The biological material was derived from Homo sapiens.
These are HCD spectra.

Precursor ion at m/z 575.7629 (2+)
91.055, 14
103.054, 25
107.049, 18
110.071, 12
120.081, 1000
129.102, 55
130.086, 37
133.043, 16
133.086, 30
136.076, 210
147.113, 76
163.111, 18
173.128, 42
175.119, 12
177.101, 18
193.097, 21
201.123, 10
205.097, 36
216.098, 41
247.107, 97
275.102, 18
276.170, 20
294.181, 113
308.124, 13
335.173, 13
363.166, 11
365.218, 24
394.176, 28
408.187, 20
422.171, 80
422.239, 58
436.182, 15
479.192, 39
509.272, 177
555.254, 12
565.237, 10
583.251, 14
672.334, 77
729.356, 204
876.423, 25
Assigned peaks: 120.08: imm(F) | 136.08: imm(Y) | 729.36: y7 | 509.27: y5 | 294.18: y2 | 247.11: a2 | 422.17: b3 | 672.33: y6 | 147.11: y1 | 422.24: y4 | 129.10: y1-H2O | 216.10: int. SGA | 479.19: b4 | 130.09: y1-NH3 | 205.10: int. FG | 394.18: a3 | 876.42: y8 | 365.22: y3 | 276.17: y2-H2O | 177.10: int. FG-CO | 275.10: b2 | 308.12: int. GYS | 363.17: int. SGAF
Proposed peptide: (-17.03)-QYFGYSGAFK
Certainty: near certain
PTMs: cyclisation to pyroglutamate on the N-terminus
Monoisotopic mass: 1149.5131 Da
From protein: Serotransferrin (TF, P02787)
Residues whose order the peaks leave open: Q1-Y2